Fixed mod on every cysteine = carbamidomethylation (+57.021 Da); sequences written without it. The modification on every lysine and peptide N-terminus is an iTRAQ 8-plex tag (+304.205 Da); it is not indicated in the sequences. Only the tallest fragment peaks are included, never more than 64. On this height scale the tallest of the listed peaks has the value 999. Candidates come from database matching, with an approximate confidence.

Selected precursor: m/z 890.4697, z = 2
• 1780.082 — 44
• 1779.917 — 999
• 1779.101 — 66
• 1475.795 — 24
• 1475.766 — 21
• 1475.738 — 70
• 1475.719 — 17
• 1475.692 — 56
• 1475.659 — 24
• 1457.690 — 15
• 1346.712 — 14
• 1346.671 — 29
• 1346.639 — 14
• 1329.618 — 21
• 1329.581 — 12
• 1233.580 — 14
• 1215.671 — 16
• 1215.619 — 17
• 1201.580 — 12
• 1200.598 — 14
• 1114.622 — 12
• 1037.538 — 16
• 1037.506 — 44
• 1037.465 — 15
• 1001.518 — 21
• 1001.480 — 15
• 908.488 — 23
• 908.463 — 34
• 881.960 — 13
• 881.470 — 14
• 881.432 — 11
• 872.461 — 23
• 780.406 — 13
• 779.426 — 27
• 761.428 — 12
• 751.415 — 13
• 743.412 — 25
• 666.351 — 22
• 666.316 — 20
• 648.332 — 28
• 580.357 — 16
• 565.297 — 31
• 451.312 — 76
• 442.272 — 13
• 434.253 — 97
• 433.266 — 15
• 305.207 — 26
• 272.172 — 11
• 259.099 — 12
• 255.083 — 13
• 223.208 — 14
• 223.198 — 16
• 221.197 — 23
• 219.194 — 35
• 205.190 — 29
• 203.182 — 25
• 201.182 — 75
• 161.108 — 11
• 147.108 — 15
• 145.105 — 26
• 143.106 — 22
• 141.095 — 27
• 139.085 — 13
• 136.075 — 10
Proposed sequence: EMTLEEYEK
Confidence in the match: firm, 99%
Could also be: none in contention
Monoisotopic mass: 1778.9222 Da
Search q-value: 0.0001
Neutral mass: 1778.925 Da
Interpreted peaks: 136.075 (Y immonium); 434.253 (b1); 451.312 (y1); 565.297 (b2); 580.357 (y2); 648.332 (b3-H2O); 666.351 (b3); 743.412 (y3); 761.428 (b4-H2O); 779.426 (b4); 872.461 (y4); 881.470 (p-H2O^2+); 881.960 (p-NH3^2+); 908.463 (b5); 1001.518 (y5); 1037.506 (b6); 1200.598 (b7); 1215.619 (y7); 1329.618 (b8); 1346.671 (y8); 1779.917 (p)

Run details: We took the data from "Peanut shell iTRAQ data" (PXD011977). Source organism: Arachis hypogaea. Sample conditions: run type: fraction series; material: shell; extract: high-pH reversed-phase peptide fraction; itraq channels: mixed treatment conditions. Digested with trypsin. These spectra were measured on TripleTOF 5600.